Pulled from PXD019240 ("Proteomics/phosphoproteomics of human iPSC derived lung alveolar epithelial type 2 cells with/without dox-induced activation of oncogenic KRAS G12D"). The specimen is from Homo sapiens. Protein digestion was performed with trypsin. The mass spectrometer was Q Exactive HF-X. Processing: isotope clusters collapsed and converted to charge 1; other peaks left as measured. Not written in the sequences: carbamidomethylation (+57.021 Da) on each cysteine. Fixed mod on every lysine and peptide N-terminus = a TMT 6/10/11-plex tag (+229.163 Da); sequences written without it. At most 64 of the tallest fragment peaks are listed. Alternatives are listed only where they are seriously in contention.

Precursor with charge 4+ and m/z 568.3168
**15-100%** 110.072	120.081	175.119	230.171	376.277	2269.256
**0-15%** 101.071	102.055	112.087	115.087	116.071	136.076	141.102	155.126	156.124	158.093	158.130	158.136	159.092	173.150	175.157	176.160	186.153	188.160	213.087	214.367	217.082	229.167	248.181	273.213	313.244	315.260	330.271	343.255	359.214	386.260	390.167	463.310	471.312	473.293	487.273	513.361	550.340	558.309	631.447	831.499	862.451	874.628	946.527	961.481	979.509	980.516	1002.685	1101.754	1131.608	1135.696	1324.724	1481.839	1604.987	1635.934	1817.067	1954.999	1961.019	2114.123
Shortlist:
#1 EKDDANFKLMSER (99%)
Elemental formula: C90[13C]12H167N22[15N]3O30S; Calculated monoisotopic mass: 2269.2345 Da; Mass error: +1.6 ppm; Precursor neutral mass: 2269.238 Da; Residues the ladder does not order: K2-D3, A5-N6, F7-K8, L9-E12
Peaks accounted for:
102.055	immonium E
112.087	immonium R-NH3
120.081	immonium F
158.093	y1-NH3
175.119	y1
230.171	intact tag
359.214	b1
831.499	b3
946.527	b4
1131.608	b6
1324.724	y9
1635.934	b8